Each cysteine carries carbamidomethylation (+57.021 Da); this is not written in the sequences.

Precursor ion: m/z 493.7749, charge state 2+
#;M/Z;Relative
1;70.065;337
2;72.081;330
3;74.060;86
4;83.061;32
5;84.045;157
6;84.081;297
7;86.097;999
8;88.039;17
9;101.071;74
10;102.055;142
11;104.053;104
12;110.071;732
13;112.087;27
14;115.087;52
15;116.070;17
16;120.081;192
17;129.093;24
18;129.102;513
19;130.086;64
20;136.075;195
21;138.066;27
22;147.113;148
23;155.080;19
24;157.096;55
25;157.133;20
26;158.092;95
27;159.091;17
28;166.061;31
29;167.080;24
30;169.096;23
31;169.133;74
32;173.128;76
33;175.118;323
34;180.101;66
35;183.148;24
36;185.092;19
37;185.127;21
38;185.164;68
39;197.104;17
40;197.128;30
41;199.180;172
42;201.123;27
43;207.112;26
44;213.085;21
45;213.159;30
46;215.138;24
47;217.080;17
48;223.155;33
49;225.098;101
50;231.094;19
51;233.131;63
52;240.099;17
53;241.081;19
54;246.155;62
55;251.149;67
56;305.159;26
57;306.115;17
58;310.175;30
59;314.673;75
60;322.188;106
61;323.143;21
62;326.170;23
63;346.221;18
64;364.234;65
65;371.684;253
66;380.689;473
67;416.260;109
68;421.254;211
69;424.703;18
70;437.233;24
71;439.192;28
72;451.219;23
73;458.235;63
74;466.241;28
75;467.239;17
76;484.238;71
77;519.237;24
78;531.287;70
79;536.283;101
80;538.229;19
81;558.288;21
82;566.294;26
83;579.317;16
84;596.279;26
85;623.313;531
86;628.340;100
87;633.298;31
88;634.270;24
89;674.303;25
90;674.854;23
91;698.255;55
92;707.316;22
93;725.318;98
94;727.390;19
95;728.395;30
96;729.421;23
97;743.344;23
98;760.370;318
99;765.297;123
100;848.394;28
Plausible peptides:
* IIHSDVFR | 99%
Precursor mass error: +0.7 ppm; Bonds covered: 7 of 7; Order not shown by the fragments: none
Matched peaks: immonium V 72.081, immonium L/I 86.097, immonium D 88.039, immonium H 110.071, immonium R-NH3 112.087, immonium F 120.081, y1-NH3 158.092, y1 175.118, internal-HS-CO 197.104, a2 199.180, internal-IH-CO 223.155, internal-HS 225.098, internal-IH 251.149, y2-NH3 305.159, y2 322.188, b3-H2O 346.221, b3 364.234, y6-H2O^2 371.684, y6^2 380.689, y3 421.254, y7^2 437.233, internal-HSDV 439.192, y4 536.283, b5 566.294, y5 623.313, y6-NH3 743.344, y6 760.370

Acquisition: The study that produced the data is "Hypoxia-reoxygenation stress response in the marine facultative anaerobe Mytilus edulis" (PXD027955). The analysed material came from Mytilus edulis. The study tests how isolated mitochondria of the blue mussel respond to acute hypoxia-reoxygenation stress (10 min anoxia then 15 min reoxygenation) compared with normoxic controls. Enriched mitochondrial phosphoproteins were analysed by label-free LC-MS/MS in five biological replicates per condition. Recorded for this sample: material: digestive gland mitochondria; extract: phosphoprotein enrichment; treatment: normoxic control. Protease for the digest: trypsin. Source instrument: Q Exactive.